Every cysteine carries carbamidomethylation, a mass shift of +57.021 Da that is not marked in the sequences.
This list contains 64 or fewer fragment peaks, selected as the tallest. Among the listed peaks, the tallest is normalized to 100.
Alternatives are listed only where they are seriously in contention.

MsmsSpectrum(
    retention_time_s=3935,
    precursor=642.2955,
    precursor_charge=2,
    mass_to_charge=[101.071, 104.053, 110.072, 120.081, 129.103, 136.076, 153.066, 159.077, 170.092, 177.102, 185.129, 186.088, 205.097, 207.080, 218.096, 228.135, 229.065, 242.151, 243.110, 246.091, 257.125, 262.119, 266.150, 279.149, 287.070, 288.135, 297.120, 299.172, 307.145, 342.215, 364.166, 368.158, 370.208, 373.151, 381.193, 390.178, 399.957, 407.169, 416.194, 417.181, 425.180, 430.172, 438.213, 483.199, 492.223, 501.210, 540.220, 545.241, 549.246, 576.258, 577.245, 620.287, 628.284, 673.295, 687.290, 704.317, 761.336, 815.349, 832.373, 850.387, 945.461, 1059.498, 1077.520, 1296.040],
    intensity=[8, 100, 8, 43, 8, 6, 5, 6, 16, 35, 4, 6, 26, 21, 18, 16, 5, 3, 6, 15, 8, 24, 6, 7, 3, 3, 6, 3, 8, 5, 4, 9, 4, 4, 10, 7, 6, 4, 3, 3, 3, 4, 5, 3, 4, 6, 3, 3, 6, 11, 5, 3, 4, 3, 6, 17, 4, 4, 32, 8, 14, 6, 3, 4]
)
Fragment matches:
104.05  M immonium
120.08  F immonium
177.10  a2
832.37  b10-H2O
205.10  b2
262.12  b3
207.08  y2
218.10  internal NM-CO
704.32  b8-H2O
228.14  internal LN
246.09  internal NM
945.46  b11-H2O
576.26  b6-H2O
850.39  b10
101.07  Q immonium
257.13  internal QGA
390.18  internal GFGQ
243.11  internal GQG
1059.50  b12-H2O
186.09  internal GQ
577.25  b6-NH3
761.34  b9-H2O
185.13  internal AL
545.24  y6-NH3
416.19  y4-H2O
1077.52  b12
299.17  internal ALN
242.15  internal GAL
417.18  y4-NH3
673.30  y8-NH3
Best hit: GFGFGQGAGALNMG (90%)
Modifications: none
Elemental formula: C56H82N16O17S
Calculated mass: 1282.5765 Da
Precursor error: -0.0 ppm
Intensity explained: 71%
Backbone bonds with an ion: 4 of 13
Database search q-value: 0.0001
Organism: Schistosoma mansoni
Precursor neutral mass: 1282.576 Da

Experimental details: The sample analysed here came from Schistosoma mansoni. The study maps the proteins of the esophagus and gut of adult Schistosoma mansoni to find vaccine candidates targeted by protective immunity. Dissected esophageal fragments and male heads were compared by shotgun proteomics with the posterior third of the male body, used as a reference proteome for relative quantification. Conditions of this sample: material: esophageal fragment; time: adult, 45 days after mouse infection. The digesting enzyme was trypsin.